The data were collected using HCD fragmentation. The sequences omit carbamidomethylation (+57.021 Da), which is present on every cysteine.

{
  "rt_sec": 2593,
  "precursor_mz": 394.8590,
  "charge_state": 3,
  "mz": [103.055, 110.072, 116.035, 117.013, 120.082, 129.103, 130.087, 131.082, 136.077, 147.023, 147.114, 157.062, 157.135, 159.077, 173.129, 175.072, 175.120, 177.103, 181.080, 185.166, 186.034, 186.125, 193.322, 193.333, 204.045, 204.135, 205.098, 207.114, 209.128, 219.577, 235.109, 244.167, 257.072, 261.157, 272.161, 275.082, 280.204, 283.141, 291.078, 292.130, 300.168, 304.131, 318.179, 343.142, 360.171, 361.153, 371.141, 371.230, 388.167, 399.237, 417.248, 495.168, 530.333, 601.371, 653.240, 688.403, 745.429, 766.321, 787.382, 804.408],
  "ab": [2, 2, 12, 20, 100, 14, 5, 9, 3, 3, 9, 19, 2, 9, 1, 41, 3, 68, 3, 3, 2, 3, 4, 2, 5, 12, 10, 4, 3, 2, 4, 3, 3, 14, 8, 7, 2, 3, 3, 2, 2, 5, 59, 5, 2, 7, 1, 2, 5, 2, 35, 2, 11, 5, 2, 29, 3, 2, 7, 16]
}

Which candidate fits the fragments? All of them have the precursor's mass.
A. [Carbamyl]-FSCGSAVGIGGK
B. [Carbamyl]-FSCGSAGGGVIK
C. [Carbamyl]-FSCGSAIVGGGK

Select C ([Carbamyl]-FSCGSAIVGGGK). b and y ions matched in the spectrum: 10 for A, 7 for B and 14 for C.

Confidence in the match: 99%
What each peak is: 120.082 [immonium F] | 318.179 [y4+] | 417.248 [y5+] | 688.403 [y8+] | 129.103 [y1-H2O+] | 261.157 [y3+] | 204.135 [y2+] | 530.333 [y6+] | 131.082 [y3++] | 159.077 [internal SA] | 147.114 [y1+] | 272.161 [internal SAI] | 130.087 [y1-NH3+] | 601.371 [y7+] | 745.429 [y9+] | 186.125 [y2-H2O+] | 209.128 [y5++] | 766.321 [b7+] | 495.168 [b4+] | 300.168 [y4-H2O+] | 371.230 [internal SAIV] | 653.240 [b6+]